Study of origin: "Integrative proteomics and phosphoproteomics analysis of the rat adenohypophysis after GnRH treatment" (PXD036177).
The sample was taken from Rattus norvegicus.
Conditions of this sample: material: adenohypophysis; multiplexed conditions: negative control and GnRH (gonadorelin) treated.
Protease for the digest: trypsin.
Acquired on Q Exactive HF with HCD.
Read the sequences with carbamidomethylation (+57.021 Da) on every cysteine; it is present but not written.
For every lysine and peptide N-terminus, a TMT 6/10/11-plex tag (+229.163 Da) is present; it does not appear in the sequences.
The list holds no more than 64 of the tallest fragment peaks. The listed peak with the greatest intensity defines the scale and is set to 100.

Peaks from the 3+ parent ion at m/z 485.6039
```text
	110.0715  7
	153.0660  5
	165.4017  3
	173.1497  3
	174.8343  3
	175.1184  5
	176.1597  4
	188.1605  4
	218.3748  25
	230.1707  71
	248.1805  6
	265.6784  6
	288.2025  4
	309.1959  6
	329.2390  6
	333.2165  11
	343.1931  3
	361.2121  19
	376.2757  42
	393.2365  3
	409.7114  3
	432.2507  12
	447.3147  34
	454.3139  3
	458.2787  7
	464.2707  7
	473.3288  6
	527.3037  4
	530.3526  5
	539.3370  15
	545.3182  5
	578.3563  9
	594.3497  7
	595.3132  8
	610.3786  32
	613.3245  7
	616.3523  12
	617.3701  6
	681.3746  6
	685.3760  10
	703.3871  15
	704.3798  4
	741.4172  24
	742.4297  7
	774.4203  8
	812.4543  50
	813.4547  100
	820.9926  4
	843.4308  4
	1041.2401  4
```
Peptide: LDSASASM[Oxidation]AK
ID confidence: very strong
PTMs: oxidation on M8; Monoisotopic mass: 1453.7852 Da; Share of listed intensity explained: 36%; Cleavages seen: 8 of 9; Protein match: Long-chain specific acyl-CoA dehydrogenase, mitochondrial (Acadl, P15650); Residues whose order the peaks leave open: L1-D2
Marked peaks:
230.1707,cleaved tag
376.2757,y1
447.3147,y2
703.3871,b5
616.3523,b4
685.3760,b5-H2O
774.4203,b6
458.2787,b2
464.2707,precursor-CH4SO+++
594.3497,y3
681.3746,y4
530.3526,y3-CH4SO
545.3182,b3
843.4308,b7-H2O
527.3037,b3-H2O